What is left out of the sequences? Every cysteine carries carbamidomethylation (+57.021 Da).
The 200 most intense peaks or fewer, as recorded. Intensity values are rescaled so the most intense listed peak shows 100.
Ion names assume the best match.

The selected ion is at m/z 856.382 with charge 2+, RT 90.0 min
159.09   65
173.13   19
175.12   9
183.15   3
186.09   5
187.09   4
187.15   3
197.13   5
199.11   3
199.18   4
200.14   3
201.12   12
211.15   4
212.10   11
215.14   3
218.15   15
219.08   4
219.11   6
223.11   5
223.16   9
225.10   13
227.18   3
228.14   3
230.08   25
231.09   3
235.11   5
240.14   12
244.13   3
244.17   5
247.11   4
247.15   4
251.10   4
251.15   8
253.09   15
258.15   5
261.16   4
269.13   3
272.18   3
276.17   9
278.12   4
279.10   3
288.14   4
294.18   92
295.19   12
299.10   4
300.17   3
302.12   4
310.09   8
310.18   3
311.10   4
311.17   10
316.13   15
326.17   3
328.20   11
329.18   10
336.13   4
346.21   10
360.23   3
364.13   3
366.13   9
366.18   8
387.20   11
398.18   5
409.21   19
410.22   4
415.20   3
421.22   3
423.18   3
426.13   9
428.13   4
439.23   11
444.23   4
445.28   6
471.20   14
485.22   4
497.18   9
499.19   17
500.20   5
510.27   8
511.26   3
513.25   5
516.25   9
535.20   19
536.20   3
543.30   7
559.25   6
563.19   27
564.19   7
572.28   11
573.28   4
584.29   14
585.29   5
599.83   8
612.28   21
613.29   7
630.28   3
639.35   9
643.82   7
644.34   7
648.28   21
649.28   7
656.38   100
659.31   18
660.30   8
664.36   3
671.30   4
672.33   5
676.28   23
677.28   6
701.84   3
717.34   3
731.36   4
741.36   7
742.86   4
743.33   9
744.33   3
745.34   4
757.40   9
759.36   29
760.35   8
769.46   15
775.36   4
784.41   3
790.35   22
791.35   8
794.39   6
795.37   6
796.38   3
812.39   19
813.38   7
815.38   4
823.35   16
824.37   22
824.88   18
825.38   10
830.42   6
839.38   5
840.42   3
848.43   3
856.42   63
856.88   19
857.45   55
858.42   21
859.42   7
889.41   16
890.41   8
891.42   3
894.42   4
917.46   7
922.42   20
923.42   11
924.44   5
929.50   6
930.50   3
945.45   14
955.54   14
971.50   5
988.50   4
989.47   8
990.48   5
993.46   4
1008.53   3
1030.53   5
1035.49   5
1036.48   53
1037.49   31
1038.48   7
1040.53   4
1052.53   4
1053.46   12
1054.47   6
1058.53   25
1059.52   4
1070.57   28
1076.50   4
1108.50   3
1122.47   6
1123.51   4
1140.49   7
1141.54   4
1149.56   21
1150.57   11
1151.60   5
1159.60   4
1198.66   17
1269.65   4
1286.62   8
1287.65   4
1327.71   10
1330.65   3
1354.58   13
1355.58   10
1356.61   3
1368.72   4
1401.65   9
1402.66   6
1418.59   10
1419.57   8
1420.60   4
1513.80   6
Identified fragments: 294.18 y2 +FK, 409.21 y3 +D, 572.28 y4 +Y, 659.31 y5 +S, 790.35 y6 +M, 889.41 y7 +V, 1036.48 y8 +F, 1149.56 y9 +I, 1286.62 y10 +H, 643.82 y10 2+, 1401.65 y11 +D, 311.10 b2 +YM(ox), 426.13 b3 +D, 563.19 b4 +H, 676.28 b5 +I, 823.35 b6 +F, 922.42 b7 +V, 1053.46 b8 +M, 1140.49 b9 +S, 1418.59 b11 +YD, 276.17 y2-H2O, 247.11 b2-CH4SO, 499.19 b4-CH4SO, 612.28 b5-CH4SO, 858.42 b7-CH4SO, 1122.47 b9-H2O, 1354.58 b11-CH4SO, 535.20 a4, 648.28 a5, 894.42 a7, 360.23 internal IFV, 366.13 internal SYD, 366.18 internal DHI, 497.18 internal MSYD, 295.19 y2 iso1, 410.22 y3 iso1, 500.20 b4-CH4SO iso1, 536.20 a4 iso1, 564.19 b4 iso1, 573.28 y4 iso1, 613.29 b5-CH4SO iso1, 649.28 a5 iso1, 660.30 y5 iso1, 677.28 b5 iso1, 791.35 y6 iso1, 859.42 b7-CH4SO iso1, 890.41 y7 iso1, 923.42 b7 iso1, 1037.49 y8 iso1, 1054.47 b8 iso1, 1150.57 y9 iso1, 1355.58 b11-CH4SO iso1, 1402.66 y11 iso1
Best hit: YM(ox)DHIFVMSYDFK [secure]
Formula: C80H110N16O22S2
Theoretical neutral mass: 1710.7422 Da
Bond coverage: 10 of 12
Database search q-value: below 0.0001

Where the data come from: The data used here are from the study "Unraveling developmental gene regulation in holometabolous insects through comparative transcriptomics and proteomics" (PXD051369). Source organism: Bombyx mori. Sample conditions: material: whole animal; time: pupa, day 3 post-pupation; stage: pupa. Enzyme used for proteolysis: trypsin. The instrument in this experiment was Orbitrap Exploris 480; ions were fragmented by HCD.